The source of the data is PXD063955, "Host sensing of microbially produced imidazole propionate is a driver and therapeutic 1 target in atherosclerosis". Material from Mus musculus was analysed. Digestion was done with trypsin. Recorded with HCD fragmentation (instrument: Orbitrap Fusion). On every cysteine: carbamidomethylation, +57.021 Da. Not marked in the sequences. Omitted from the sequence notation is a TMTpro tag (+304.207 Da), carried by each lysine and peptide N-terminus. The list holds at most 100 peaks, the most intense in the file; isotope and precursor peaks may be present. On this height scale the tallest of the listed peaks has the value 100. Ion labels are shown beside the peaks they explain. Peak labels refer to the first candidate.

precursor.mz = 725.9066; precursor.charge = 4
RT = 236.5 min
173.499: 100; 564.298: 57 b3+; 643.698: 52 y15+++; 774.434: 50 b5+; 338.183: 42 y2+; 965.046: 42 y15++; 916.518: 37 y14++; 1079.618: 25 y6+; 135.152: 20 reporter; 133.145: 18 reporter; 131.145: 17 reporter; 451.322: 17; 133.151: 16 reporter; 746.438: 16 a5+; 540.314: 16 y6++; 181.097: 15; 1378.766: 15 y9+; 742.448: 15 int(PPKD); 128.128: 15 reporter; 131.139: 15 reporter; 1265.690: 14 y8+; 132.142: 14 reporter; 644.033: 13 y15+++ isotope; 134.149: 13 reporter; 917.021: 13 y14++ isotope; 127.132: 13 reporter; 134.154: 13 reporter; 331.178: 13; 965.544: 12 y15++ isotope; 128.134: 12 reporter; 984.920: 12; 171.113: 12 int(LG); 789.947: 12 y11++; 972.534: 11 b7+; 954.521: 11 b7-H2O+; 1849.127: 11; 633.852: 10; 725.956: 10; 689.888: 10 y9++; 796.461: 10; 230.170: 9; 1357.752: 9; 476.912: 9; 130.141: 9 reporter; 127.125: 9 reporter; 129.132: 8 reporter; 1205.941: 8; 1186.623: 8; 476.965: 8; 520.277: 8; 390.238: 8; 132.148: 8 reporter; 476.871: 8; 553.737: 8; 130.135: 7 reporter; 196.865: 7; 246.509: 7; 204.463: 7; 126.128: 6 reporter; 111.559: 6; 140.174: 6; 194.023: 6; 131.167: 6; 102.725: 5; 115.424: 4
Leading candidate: DSGPLPTPPGVSLLGEPPKDYR
Reliability: strong
Mods: only the fixed ones
Formula: C119[13C]14H212N28[15N]4O39
Calculated monoisotopic mass: 2899.5941 Da
Error: +1.1 ppm
Bonds covered: 9 of 21
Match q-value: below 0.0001
Order not fixed by the main ion series: D1-G3, P4-L5, P6-T7, P9-V11, S12-L13, G15-E16, P17-D20, Y21-R22